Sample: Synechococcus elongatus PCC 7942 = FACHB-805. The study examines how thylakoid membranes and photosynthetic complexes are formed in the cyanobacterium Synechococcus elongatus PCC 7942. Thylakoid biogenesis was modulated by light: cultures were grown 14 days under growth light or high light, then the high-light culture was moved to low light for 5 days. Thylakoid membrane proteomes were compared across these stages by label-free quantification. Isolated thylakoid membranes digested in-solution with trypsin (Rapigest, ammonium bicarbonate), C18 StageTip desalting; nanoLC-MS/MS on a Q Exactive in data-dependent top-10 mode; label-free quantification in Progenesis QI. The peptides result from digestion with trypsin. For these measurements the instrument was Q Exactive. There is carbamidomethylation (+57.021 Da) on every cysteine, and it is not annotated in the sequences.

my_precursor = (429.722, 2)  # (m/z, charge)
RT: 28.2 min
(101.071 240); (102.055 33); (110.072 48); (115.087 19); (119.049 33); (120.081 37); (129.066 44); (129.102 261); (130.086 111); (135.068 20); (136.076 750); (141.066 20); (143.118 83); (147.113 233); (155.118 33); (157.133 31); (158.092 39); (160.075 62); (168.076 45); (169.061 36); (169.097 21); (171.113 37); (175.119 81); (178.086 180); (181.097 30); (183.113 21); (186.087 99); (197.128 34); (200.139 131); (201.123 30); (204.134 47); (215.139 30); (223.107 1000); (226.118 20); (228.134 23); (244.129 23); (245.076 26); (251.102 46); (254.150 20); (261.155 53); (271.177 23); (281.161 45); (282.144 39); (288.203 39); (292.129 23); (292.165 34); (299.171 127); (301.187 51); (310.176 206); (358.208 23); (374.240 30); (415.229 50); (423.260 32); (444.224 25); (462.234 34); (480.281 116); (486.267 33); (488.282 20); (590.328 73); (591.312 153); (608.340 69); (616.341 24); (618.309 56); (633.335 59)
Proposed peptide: SYQGLYK
ID confidence: near certain, 99%
Close rivals: n/a
Mods: none | Theoretical neutral mass: 857.4283 Da | Share of listed intensity explained: 67% | Bonds covered: 5 of 6 | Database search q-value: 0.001 | Residues the ladder does not order: S1-Y2
Marked peaks:
* 223.107 = a(2)
* 136.076 = immonium Y
* 129.102 = y(1)-H2O
* 101.071 = immonium Q
* 147.113 = y(1)
* 310.176 = y(2)
* 591.312 = y(5)-NH3
* 299.171 = internal-QGL
* 480.281 = y(4)
* 130.086 = y(1)-NH3
* 186.087 = internal-QG
* 143.118 = internal-GL-CO
* 608.340 = y(5)
* 251.102 = b(2)
* 158.092 = internal-QG-CO
* 171.113 = internal-GL
* 462.234 = internal-YQGL
* 292.165 = y(2)-H2O
* 423.260 = y(3)
* 292.129 = internal-YQ